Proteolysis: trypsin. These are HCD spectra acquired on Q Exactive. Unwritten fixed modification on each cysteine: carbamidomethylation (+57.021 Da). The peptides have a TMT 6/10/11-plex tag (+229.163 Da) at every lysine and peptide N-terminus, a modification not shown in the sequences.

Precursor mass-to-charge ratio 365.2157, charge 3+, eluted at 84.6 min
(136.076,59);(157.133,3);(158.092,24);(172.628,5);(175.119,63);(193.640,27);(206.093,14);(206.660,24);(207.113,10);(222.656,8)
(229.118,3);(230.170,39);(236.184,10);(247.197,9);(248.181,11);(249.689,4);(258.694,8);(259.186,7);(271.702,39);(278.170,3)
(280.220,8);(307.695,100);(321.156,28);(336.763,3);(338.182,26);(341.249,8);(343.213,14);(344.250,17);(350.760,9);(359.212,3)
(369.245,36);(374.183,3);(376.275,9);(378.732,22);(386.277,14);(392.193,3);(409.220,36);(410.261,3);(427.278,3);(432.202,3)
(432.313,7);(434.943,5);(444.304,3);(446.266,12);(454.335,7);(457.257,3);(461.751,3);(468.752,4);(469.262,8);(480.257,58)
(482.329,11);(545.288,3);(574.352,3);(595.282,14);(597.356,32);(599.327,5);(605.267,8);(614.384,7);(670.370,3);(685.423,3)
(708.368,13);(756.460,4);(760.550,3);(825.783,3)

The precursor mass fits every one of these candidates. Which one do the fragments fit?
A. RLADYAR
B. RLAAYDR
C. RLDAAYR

Candidate C. b and y ion matches: 8 for A, 5 for B and 13 for C.

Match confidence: confident
Fragment assignments: Imm-Y at 136.076, y1-NH3 at 158.092, y1 at 175.119, b1^2 at 193.640, internal LD at 229.118, whole tag at 230.170, b3^2 at 307.695, y2-NH3 at 321.156, y2 at 338.182, b4^2 at 343.213, prec-H2O^3 at 359.212, b5^2 at 378.732, y3-NH3 at 392.193, y3 at 409.220, y4 at 480.257, b2-NH3 at 482.329, y5 at 595.282, b3-NH3 at 597.356, b3 at 614.384, b4 at 685.423, y6 at 708.368, b5 at 756.460